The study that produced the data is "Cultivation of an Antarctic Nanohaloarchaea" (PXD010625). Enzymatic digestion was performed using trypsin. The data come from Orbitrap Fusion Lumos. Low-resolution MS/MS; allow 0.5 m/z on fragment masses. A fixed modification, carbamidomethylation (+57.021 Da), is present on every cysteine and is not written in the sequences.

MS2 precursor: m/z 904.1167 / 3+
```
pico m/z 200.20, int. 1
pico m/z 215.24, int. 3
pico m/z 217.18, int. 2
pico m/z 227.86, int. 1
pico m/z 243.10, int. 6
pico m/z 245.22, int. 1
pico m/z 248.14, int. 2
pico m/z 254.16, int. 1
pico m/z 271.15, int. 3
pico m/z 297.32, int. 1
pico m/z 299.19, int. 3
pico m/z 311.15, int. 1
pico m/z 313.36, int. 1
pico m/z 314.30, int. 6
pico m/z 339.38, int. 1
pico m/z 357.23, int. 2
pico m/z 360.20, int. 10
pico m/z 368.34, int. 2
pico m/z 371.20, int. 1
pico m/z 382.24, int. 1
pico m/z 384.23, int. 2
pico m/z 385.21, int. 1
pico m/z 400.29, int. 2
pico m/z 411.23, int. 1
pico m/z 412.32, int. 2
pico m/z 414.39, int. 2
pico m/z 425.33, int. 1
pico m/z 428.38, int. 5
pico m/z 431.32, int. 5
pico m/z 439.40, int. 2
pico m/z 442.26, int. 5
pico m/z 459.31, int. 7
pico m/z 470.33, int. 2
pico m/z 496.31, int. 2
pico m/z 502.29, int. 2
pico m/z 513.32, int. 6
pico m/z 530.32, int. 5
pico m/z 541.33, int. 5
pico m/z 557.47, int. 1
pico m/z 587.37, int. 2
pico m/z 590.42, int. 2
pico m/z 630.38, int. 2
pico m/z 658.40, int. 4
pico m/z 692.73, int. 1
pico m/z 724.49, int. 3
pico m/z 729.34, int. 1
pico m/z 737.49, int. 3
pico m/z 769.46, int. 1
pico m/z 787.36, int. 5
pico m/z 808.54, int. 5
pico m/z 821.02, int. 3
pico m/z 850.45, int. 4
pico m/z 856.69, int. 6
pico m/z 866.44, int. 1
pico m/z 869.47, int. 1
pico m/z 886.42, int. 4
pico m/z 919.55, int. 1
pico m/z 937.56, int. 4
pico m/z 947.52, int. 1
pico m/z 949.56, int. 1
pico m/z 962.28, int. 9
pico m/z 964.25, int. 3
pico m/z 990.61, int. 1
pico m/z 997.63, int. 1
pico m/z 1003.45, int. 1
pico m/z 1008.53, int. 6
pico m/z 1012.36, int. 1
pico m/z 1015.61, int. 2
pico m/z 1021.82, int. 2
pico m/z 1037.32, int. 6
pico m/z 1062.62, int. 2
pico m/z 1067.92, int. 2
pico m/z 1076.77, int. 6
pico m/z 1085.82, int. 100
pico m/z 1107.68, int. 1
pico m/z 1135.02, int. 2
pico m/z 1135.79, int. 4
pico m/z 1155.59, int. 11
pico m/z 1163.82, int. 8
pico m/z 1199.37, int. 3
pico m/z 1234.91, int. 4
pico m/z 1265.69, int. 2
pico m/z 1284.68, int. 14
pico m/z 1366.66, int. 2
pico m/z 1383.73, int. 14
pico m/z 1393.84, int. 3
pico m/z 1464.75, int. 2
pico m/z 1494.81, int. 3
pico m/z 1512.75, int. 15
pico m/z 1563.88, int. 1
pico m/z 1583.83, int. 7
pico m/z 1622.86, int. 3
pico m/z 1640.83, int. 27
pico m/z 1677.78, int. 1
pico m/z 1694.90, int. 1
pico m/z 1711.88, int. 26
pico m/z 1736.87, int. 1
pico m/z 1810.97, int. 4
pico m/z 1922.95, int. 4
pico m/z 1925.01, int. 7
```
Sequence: LEAAGVPFDVAGAEVEFAEAFRADTK - 0.99
Modified residues: none | Monoisotopic mass: 2709.3286 Da | Error: -0.1 ppm | Backbone bonds with an ion: 20 of 25 | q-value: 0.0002 | Order not shown by the fragments: L1-E2, F8-D9, R22-D24, T25-K26
Identified fragments:
  248.14 y2
  590.42 y5
  737.49 y6
  808.54 y7
  937.56 y8
  1008.53 y9
  1155.59 y10
  1284.68 y11
  1383.73 y12
  1512.75 y13
  1583.83 y14
  1640.83 y15
  821.02 y15++
  1711.88 y16
  856.69 y16++
  1810.97 y17
  1037.32 y19++
  1085.82 y20++
  1163.82 y22++
  1199.37 y23++
  1234.91 y24++
  243.10 b2
  314.30 b3
  442.26 b5
  541.33 b6
  360.20 y6-H2O++
  1366.66 y12-NH3
  1494.81 y13-H2O
  1622.86 y15-H2O
  215.24 a2
  513.32 a6